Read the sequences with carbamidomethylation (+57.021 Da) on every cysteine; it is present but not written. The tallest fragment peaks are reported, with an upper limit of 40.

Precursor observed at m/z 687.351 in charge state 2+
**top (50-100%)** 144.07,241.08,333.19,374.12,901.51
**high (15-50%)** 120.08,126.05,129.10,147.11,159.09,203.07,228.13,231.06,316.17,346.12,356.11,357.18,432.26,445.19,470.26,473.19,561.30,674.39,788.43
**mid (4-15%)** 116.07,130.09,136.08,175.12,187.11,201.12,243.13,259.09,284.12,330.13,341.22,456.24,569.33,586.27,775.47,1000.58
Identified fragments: 147.11 = y1 +K; 333.19 = y2 +W; 432.26 = y3 +V; 561.30 = y4 +E; 674.39 = y5 +L; 788.43 = y6 +N; 901.51 = y7 +L; 1000.58 = y8 +V; 144.07 = b1 +[Acetyl]-T; 259.09 = b2 +D; 374.12 = b3 +D; 473.19 = b4 +V; 586.27 = b5 +L; 129.10 = y1-H2O; 130.09 = y1-NH3; 316.17 = y2-NH3; 241.08 = b2-H2O; 356.11 = b3-H2O; 116.07 = a1; 346.12 = a3; 445.19 = a4; 203.07 = internal DD-CO; 228.13 = internal LN; 231.06 = internal DD; 243.13 = internal LE; 330.13 = internal DDV; 341.22 = internal LNL; 357.18 = internal NLE; 456.24 = internal NLEV; 470.26 = internal LNLE; 159.09 = immonium W
Possible sequences: {"[Acetyl]-TDDVLNLEVWK": "high, 99%"}
Elemental formula: C62H96N14O21 | Matched intensity: 89% | Bond coverage: 10 of 10 | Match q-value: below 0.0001 | Taxon: Mytilus edulis | Residues the ladder does not order: none

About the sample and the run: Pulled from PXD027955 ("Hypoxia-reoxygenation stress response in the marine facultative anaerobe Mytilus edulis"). Biological source: Mytilus edulis. Recorded for this sample: material: digestive gland mitochondria; extract: phosphoprotein enrichment; treatment: normoxic control. Protease: trypsin. MS/MS acquired on Q Exactive.